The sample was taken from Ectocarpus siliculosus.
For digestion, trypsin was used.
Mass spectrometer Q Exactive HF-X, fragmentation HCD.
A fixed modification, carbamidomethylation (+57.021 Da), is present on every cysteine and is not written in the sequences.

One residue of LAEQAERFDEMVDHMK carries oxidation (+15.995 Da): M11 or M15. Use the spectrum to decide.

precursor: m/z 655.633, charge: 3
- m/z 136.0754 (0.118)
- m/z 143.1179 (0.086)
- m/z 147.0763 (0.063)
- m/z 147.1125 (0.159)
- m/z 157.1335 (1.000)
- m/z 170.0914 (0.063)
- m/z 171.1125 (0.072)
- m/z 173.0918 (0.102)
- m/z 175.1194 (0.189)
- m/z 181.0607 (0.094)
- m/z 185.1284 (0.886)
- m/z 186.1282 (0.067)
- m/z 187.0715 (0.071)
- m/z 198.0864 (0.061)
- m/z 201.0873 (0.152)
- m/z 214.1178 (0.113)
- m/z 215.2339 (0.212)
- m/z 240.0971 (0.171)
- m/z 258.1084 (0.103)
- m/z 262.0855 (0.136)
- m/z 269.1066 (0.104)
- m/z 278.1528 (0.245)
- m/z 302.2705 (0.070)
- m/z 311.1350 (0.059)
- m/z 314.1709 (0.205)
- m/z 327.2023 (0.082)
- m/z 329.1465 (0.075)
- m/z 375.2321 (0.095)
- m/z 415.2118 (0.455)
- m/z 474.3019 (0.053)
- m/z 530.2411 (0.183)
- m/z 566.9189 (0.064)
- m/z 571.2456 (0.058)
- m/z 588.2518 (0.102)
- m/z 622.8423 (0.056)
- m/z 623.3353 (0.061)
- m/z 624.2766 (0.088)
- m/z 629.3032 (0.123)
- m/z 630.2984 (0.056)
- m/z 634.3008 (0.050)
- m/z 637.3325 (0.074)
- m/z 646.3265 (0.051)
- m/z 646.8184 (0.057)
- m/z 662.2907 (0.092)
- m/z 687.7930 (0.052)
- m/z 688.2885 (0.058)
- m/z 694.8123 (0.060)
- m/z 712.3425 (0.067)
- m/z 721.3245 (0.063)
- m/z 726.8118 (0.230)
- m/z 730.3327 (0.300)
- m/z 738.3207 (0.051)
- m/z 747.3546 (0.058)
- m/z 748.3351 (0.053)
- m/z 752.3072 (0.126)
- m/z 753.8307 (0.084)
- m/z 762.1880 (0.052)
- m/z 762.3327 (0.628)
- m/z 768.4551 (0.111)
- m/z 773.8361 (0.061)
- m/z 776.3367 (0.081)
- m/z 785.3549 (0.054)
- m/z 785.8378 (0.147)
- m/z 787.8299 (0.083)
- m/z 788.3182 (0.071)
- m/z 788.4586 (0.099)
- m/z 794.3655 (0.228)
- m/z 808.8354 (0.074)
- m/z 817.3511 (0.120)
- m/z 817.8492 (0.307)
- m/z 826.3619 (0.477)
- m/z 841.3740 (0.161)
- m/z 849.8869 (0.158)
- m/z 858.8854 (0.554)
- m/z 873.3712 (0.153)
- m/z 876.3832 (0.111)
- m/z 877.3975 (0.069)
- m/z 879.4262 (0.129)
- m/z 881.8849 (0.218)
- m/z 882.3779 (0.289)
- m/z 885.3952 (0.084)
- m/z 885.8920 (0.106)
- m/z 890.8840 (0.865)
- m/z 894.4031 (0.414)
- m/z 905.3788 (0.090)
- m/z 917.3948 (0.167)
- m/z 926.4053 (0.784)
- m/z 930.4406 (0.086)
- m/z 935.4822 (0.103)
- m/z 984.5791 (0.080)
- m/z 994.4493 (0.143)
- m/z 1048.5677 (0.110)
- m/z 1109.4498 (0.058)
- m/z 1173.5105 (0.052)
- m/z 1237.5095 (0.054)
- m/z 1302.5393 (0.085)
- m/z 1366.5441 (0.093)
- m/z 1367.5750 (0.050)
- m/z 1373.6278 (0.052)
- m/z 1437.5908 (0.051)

y2 at 278.1528, y3 at 415.2118 and y4 at 530.2411 can be matched with the modification on M11, but not with it on M15. The modification is placed on M11, which gives LAEQAERFDEM[+15.9949]VDHMK.

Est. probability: 0.99
Peak labels: 147.1125 y1, 157.1335 a2, 173.0918 internal-AE-CO, 185.1284 b2, 201.0873 internal-AE, 240.0971 internal-EQ-H2O, 258.1084 internal-EQ, 269.1066 internal-HM, 278.1528 y2, 311.1350 internal-AEQ-H2O, 314.1709 b3, 329.1465 internal-AEQ, 415.2118 y3, 530.2411 y4, 629.3032 y5, 630.2984 y10-CH4SO++, 634.3008 p-CH4SO+++, 662.2907 y10++, 694.8123 y11-CH4SO++, 712.3425 y6-CH4SO, 726.8118 y11++, 730.3327 y12-CH4SO++, 762.3327 y12++, 776.3367 y6, 794.3655 y13-CH4SO++, 817.3511 y13-H2O++, 817.8492 y13-NH3++, 826.3619 y13++, 858.8854 y14-CH4SO++, 881.8849 y14-H2O++, 882.3779 y14-NH3++, 890.8840 y14++, 894.4031 y15-CH4SO++, 905.3788 y7, 917.3948 y15-H2O++, 926.4053 y15++